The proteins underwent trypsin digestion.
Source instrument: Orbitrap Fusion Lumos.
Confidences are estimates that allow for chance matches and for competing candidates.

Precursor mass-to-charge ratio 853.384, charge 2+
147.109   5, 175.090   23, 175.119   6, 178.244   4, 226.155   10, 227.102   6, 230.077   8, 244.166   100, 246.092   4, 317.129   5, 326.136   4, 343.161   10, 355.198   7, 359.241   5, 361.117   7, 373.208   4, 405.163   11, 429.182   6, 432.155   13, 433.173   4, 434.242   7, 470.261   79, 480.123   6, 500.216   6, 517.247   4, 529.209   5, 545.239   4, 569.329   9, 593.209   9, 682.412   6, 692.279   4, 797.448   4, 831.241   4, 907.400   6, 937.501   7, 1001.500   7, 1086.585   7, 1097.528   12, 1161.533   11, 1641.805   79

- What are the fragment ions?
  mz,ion
244.166,y2
373.208,y3
470.261,y4
569.329,y5
682.412,y6
797.448,y7
1001.500,y9
1161.533,y10
317.129,b3
432.155,b4
545.239,b5
226.155,y2-H2O
355.198,y3-H2O
937.501,y9-CH4SO
1097.528,y10-CH4SO
175.090,a2
517.247,a5
227.102,internal-PE
230.077,internal-ND
246.092,internal-MN
343.161,internal-NDL
361.117,internal-MND
433.173,internal-GM(ox)DL
480.123,internal-C(cam)GM(ox)D

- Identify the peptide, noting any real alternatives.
  AMNDLC(cam)GM(ox)DLVPEPK (firm)

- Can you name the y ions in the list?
  y2, y3, y4, y5, y6, y7, y9 and y10.

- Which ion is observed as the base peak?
  It is y2 at m/z 244.166: the last 2 residues (PK), charge 1+.

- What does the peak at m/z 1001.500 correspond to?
  The ion at m/z 1001.500 is y9, corresponding to the last 9 residues (GMDLVPEPK), charge 1+.